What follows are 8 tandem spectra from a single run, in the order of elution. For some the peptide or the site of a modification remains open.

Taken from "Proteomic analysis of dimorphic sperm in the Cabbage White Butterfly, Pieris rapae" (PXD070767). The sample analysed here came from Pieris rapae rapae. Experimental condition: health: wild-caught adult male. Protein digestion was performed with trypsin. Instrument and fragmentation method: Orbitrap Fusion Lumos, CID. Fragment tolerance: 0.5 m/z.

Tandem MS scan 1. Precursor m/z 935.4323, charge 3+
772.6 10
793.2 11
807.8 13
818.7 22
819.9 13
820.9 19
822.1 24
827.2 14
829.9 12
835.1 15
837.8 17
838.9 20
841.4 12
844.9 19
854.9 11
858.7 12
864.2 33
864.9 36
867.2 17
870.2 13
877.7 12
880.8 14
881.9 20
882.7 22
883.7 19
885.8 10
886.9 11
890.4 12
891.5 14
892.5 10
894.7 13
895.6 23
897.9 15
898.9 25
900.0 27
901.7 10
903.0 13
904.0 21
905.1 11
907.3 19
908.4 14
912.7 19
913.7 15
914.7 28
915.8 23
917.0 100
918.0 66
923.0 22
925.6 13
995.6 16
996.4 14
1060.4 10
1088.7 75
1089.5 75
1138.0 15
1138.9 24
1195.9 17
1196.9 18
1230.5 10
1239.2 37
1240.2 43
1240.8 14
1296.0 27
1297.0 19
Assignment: VLISDVGETC[+57.0215]AQNINGMNLDHDVC[+57.0215]K isolated at M+2
Estimated probability: 0.80
Ions assigned:
772.6 10 unknown
793.2 11 unknown
807.8 13 unknown
818.7 22 unknown
819.9 13 unknown
820.9 19 unknown
822.1 24 unknown
827.2 14 unknown
829.9 12 unknown
835.1 15 unknown
837.8 17 unknown
838.9 20 unknown
841.4 12 unknown
844.9 19 unknown
854.9 11 unknown
858.7 12 unknown
864.2 33 y_23³⁺
864.9 36 y_15²⁺
867.2 17 unknown
870.2 13 unknown
877.7 12 unknown
880.8 14 unknown
881.9 20 unknown
882.7 22 unknown
883.7 19 unknown
885.8 10 unknown
886.9 11 unknown
890.4 12 unknown
891.5 14 unknown
892.5 10 unknown
894.7 13 unknown
895.6 23 unknown
897.9 15 unknown
898.9 25 unknown
900.0 27 unknown
901.7 10 unknown
903.0 13 unknown
904.0 21 unknown
905.1 11 unknown
907.3 19 unknown
908.4 14 unknown
912.7 19 unknown
913.7 15 unknown
914.7 28 unknown
915.8 23 unknown
917.0 100 unknown
918.0 66 unknown
923.0 22 unknown
925.6 13 unknown
995.6 16 y_17²⁺
996.4 14 unknown
1060.4 10 unknown
1088.7 75 y_19²⁺
1089.5 75 unknown
1138.0 15 y_20²⁺
1138.9 24 unknown
1195.9 17 unknown
1196.9 18 unknown
1230.5 10 unknown
1239.2 37 y_22²⁺
1240.2 43 unknown
1240.8 14 unknown
1296.0 27 unknown
1297.0 19 unknown

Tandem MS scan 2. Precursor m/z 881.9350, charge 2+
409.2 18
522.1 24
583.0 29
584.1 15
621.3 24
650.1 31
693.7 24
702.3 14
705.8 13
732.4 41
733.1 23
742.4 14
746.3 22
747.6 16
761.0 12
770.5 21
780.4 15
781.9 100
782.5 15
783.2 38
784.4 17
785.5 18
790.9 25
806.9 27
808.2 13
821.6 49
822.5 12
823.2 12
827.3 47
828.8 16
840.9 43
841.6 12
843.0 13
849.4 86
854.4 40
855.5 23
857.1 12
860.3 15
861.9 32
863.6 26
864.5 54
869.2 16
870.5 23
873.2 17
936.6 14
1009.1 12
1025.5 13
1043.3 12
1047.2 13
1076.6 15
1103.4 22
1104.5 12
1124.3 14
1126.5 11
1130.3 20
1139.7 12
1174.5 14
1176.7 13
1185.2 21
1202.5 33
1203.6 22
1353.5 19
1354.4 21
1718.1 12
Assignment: VFNDC[+57.0215]TQLYVISFR isolated at M+1
Estimated probability: 0.65
Ions assigned:
409.2 18 y_3
522.1 24 y_4
583.0 29 unknown
584.1 15 unknown
621.3 24 y_5
650.1 31 unknown
693.7 24 unknown
702.3 14 unknown
705.8 13 unknown
732.4 41 unknown
733.1 23 unknown
742.4 14 unknown
746.3 22 unknown
747.6 16 unknown
761.0 12 unknown
770.5 21 unknown
780.4 15 unknown
781.9 100 unknown
782.5 15 unknown
783.2 38 unknown
784.4 17 unknown
785.5 18 unknown
790.9 25 unknown
806.9 27 unknown
808.2 13 unknown
821.6 49 unknown
822.5 12 unknown
823.2 12 unknown
827.3 47 unknown
828.8 16 unknown
840.9 43 unknown
841.6 12 unknown
843.0 13 unknown
849.4 86 unknown
854.4 40 unknown
855.5 23 unknown
857.1 12 unknown
860.3 15 unknown
861.9 32 unknown
863.6 26 unknown
864.5 54 unknown
869.2 16 unknown
870.5 23 unknown
873.2 17 unknown
936.6 14 unknown
1009.1 12 unknown
1025.5 13 y_8
1043.3 12 unknown
1047.2 13 unknown
1076.6 15 unknown
1103.4 22 unknown
1104.5 12 unknown
1124.3 14 unknown
1126.5 11 y_9
1130.3 20 unknown
1139.7 12 unknown
1174.5 14 unknown
1176.7 13 unknown
1185.2 21 unknown
1202.5 33 unknown
1203.6 22 unknown
1353.5 19 b_11
1354.4 21 unknown
1718.1 12 unknown

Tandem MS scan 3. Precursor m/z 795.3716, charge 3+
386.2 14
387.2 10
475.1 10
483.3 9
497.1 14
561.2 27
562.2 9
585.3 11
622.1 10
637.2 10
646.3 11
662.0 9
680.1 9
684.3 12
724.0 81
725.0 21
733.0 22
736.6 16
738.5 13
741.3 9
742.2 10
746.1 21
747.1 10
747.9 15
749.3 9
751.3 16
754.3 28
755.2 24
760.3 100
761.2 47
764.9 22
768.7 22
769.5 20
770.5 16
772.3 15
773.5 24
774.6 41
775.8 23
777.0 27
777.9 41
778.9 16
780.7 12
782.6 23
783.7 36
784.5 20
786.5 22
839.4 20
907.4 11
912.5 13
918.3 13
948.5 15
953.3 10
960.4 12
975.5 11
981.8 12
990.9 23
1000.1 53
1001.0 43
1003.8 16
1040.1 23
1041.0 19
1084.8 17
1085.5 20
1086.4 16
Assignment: VTNAPPGYLDSEDWDYSSVLR
Estimated probability: 0.55
Other contenders: ISNAPPGYLDSEDWDYSSVLR 0.35
Ions assigned, taking the likeliest candidate:
386.2 14 b_4
387.2 10 unknown
475.1 10 unknown
483.3 9 b_5
497.1 14 unknown
561.2 27 y_5
562.2 9 unknown
585.3 11 unknown
622.1 10 unknown
637.2 10 b_7
646.3 11 unknown
662.0 9 unknown
680.1 9 unknown
684.3 12 unknown
724.0 81 y_6
725.0 21 y_6 iso1
733.0 22 unknown
736.6 16 y_12²⁺
738.5 13 unknown
741.3 9 unknown
742.2 10 unknown
746.1 21 unknown
747.1 10 unknown
747.9 15 unknown
749.3 9 unknown
751.3 16 unknown
754.3 28 unknown
755.2 24 unknown
760.3 100 unknown
761.2 47 unknown
764.9 22 unknown
768.7 22 unknown
769.5 20 unknown
770.5 16 unknown
772.3 15 unknown
773.5 24 b_14²⁺
774.6 41 unknown
775.8 23 unknown
777.0 27 unknown
777.9 41 unknown
778.9 16 unknown
780.7 12 unknown
782.6 23 unknown
783.7 36 unknown
784.5 20 unknown
786.5 22 unknown
839.4 20 y_7
907.4 11 unknown
912.5 13 b_16²⁺
918.3 13 unknown
948.5 15 unknown
953.3 10 unknown
960.4 12 unknown
975.5 11 unknown
981.8 12 unknown
990.9 23 unknown
1000.1 53 y_17²⁺
1001.0 43 unknown
1003.8 16 unknown
1040.1 23 unknown
1041.0 19 unknown
1084.8 17 unknown
1085.5 20 unknown
1086.4 16 unknown

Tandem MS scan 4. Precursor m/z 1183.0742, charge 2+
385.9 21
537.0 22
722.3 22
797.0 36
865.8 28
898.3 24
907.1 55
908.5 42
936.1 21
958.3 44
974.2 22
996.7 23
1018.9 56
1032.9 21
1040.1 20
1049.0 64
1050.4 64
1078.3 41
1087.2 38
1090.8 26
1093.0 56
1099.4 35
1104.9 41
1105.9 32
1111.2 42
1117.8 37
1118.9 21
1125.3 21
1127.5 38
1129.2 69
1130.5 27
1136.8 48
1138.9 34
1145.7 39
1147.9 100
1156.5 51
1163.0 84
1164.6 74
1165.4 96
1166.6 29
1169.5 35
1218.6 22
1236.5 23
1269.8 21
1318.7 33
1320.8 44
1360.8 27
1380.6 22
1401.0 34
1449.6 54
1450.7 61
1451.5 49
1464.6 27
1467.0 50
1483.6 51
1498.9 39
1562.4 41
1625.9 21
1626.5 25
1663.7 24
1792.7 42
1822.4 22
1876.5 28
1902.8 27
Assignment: NWGDVETLGNLDAAGEFIVSTR isolated at M+1
Estimated probability: 0.98
Ions assigned:
385.9 21 unknown
537.0 22 unknown
722.3 22 y_6
797.0 36 unknown
865.8 28 unknown
898.3 24 b_8-NH3
907.1 55 unknown
908.5 42 y_8
936.1 21 unknown
958.3 44 unknown
974.2 22 unknown
996.7 23 unknown
1018.9 56 unknown
1032.9 21 y_20²⁺
1040.1 20 unknown
1049.0 64 unknown
1050.4 64 y_10
1078.3 41 unknown
1087.2 38 unknown
1090.8 26 unknown
1093.0 56 unknown
1099.4 35 unknown
1104.9 41 unknown
1105.9 32 unknown
1111.2 42 unknown
1117.8 37 unknown
1118.9 21 unknown
1125.3 21 y_21²⁺
1127.5 38 unknown
1129.2 69 unknown
1130.5 27 unknown
1136.8 48 unknown
1138.9 34 unknown
1145.7 39 unknown
1147.9 100 unknown
1156.5 51 unknown
1163.0 84 unknown
1164.6 74 unknown
1165.4 96 y_11
1166.6 29 y_11 iso1
1169.5 35 unknown
1218.6 22 unknown
1236.5 23 unknown
1269.8 21 unknown
1318.7 33 unknown
1320.8 44 unknown
1360.8 27 unknown
1380.6 22 unknown
1401.0 34 unknown
1449.6 54 y_14
1450.7 61 unknown
1451.5 49 unknown
1464.6 27 unknown
1467.0 50 unknown
1483.6 51 unknown
1498.9 39 unknown
1562.4 41 unknown
1625.9 21 unknown
1626.5 25 unknown
1663.7 24 y_16
1792.7 42 y_17
1822.4 22 unknown
1876.5 28 unknown
1902.8 27 b_18

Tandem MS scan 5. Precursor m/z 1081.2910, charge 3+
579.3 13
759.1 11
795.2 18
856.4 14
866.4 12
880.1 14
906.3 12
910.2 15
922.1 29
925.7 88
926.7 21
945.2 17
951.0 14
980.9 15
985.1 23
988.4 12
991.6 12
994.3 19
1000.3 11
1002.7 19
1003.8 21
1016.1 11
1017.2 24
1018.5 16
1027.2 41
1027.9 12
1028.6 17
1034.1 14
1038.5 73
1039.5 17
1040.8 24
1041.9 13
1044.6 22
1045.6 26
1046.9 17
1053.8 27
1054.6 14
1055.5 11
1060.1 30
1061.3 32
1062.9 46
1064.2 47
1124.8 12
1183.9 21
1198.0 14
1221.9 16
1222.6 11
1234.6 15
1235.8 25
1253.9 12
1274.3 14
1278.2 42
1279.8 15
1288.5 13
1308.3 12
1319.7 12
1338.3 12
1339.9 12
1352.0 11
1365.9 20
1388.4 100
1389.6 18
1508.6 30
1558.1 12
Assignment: no confident match

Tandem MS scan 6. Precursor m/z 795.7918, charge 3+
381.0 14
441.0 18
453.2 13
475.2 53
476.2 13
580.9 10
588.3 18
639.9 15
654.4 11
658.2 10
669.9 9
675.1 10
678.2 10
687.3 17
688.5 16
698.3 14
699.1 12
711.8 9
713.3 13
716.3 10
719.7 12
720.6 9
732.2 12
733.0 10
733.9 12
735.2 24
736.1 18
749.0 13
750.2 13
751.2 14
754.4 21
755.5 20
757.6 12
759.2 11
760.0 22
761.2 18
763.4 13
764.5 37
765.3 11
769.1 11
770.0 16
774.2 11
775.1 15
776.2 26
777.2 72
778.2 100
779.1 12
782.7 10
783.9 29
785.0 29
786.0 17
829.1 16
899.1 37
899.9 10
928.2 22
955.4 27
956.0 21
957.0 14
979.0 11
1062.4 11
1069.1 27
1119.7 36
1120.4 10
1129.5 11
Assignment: LTTIQGSLVEDVSLIQVLNITK isolated at M+1
Estimated probability: 0.75
Ions assigned:
381.0 14 unknown
441.0 18 unknown
453.2 13 unknown
475.2 53 y_4
476.2 13 y_4 iso1
580.9 10 unknown
588.3 18 y_5
639.9 15 unknown
654.4 11 unknown
658.2 10 unknown
669.9 9 unknown
675.1 10 unknown
678.2 10 unknown
687.3 17 y_6
688.5 16 unknown
698.3 14 unknown
699.1 12 unknown
711.8 9 unknown
713.3 13 unknown
716.3 10 unknown
719.7 12 unknown
720.6 9 unknown
732.2 12 unknown
733.0 10 unknown
733.9 12 unknown
735.2 24 unknown
736.1 18 unknown
749.0 13 unknown
750.2 13 unknown
751.2 14 unknown
754.4 21 unknown
755.5 20 unknown
757.6 12 unknown
759.2 11 unknown
760.0 22 unknown
761.2 18 unknown
763.4 13 unknown
764.5 37 unknown
765.3 11 unknown
769.1 11 unknown
770.0 16 unknown
774.2 11 unknown
775.1 15 unknown
776.2 26 unknown
777.2 72 unknown
778.2 100 unknown
779.1 12 unknown
782.7 10 unknown
783.9 29 unknown
785.0 29 unknown
786.0 17 unknown
829.1 16 unknown
899.1 37 b_17²⁺
899.9 10 unknown
928.2 22 unknown
955.4 27 unknown
956.0 21 unknown
957.0 14 unknown
979.0 11 unknown
1062.4 11 unknown
1069.1 27 b_20²⁺
1119.7 36 b_21²⁺
1120.4 10 unknown
1129.5 11 unknown

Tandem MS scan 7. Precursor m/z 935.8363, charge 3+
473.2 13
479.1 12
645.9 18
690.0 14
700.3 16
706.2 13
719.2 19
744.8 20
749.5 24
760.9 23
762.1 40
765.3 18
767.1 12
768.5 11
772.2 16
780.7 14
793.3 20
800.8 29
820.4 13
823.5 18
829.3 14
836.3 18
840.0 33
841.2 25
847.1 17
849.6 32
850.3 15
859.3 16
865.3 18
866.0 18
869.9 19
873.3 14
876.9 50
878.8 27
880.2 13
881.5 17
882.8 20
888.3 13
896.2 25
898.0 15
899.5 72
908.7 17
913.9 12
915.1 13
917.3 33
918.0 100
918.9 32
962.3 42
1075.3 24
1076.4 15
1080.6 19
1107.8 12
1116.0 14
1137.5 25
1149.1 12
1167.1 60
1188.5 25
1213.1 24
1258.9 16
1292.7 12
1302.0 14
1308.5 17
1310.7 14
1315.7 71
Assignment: LPPLTAASC[+57.0215]IITSGSFILDFNIQGIR isolated at M+1
Estimated probability: 0.85
Ions assigned:
473.2 13 y_4
479.1 12 unknown
645.9 18 unknown
690.0 14 unknown
700.3 16 y_6
706.2 13 unknown
719.2 19 unknown
744.8 20 unknown
749.5 24 unknown
760.9 23 unknown
762.1 40 unknown
765.3 18 unknown
767.1 12 unknown
768.5 11 unknown
772.2 16 unknown
780.7 14 unknown
793.3 20 unknown
800.8 29 unknown
820.4 13 unknown
823.5 18 unknown
829.3 14 y_7-H2O
836.3 18 unknown
840.0 33 unknown
841.2 25 unknown
847.1 17 unknown
849.6 32 unknown
850.3 15 unknown
859.3 16 unknown
865.3 18 b_17²⁺
866.0 18 unknown
869.9 19 unknown
873.3 14 unknown
876.9 50 unknown
878.8 27 unknown
880.2 13 unknown
881.5 17 unknown
882.8 20 unknown
888.3 13 unknown
896.2 25 unknown
898.0 15 unknown
899.5 72 unknown
908.7 17 unknown
913.9 12 unknown
915.1 13 unknown
917.3 33 unknown
918.0 100 unknown
918.9 32 unknown
962.3 42 y_8
1075.3 24 y_9
1076.4 15 y_9 iso1
1080.6 19 unknown
1107.8 12 unknown
1116.0 14 unknown
1137.5 25 b_11
1149.1 12 unknown
1167.1 60 b_22²⁺
1188.5 25 y_10
1213.1 24 unknown
1258.9 16 unknown
1292.7 12 unknown
1302.0 14 unknown
1308.5 17 unknown
1310.7 14 unknown
1315.7 71 b_25²⁺

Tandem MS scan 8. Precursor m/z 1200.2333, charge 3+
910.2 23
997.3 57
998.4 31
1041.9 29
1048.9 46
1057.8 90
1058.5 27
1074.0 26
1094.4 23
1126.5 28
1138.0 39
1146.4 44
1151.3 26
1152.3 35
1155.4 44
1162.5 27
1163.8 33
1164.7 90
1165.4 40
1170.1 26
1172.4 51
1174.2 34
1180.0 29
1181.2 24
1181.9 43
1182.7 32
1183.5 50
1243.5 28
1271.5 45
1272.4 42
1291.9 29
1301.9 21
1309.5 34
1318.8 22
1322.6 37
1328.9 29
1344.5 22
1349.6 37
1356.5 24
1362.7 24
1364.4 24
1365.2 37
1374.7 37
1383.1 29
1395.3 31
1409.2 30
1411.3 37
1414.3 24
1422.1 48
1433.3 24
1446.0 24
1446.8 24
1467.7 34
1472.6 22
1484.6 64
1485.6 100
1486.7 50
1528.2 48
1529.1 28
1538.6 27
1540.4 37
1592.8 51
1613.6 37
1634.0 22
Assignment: AVQMLSDAENLVNVSATEIWDQWSNTNSAFTR isolated at M+1
Estimated probability: 0.50
Other contenders: AVQMLSDAENLVNVSATEIWDQ[+0.9840]WSNTNSAFTR 0.05
Ions assigned, taking the likeliest candidate:
910.2 23 y_8
997.3 57 y_9
998.4 31 y_9 iso1
1041.9 29 unknown
1048.9 46 unknown
1057.8 90 y_18²⁺
1058.5 27 unknown
1074.0 26 unknown
1094.4 23 unknown
1126.5 28 unknown
1138.0 39 unknown
1146.4 44 unknown
1151.3 26 unknown
1152.3 35 unknown
1155.4 44 unknown
1162.5 27 unknown
1163.8 33 y_20²⁺
1164.7 90 unknown
1165.4 40 unknown
1170.1 26 unknown
1172.4 51 b_11
1174.2 34 unknown
1180.0 29 unknown
1181.2 24 unknown
1181.9 43 unknown
1182.7 32 unknown
1183.5 50 y_10
1243.5 28 a_12
1271.5 45 b_12
1272.4 42 b_12 iso1
1291.9 29 unknown
1301.9 21 unknown
1309.5 34 unknown
1318.8 22 unknown
1322.6 37 unknown
1328.9 29 unknown
1344.5 22 b_24²⁺
1349.6 37 unknown
1356.5 24 unknown
1362.7 24 unknown
1364.4 24 unknown
1365.2 37 unknown
1374.7 37 unknown
1383.1 29 unknown
1395.3 31 unknown
1409.2 30 unknown
1411.3 37 unknown
1414.3 24 unknown
1422.1 48 unknown
1433.3 24 unknown
1446.0 24 unknown
1446.8 24 unknown
1467.7 34 unknown
1472.6 22 unknown
1484.6 64 b_14 or y_26²⁺
1485.6 100 unknown
1486.7 50 unknown
1528.2 48 y_27²⁺
1529.1 28 unknown
1538.6 27 unknown
1540.4 37 unknown
1592.8 51 unknown
1613.6 37 unknown
1634.0 22 unknown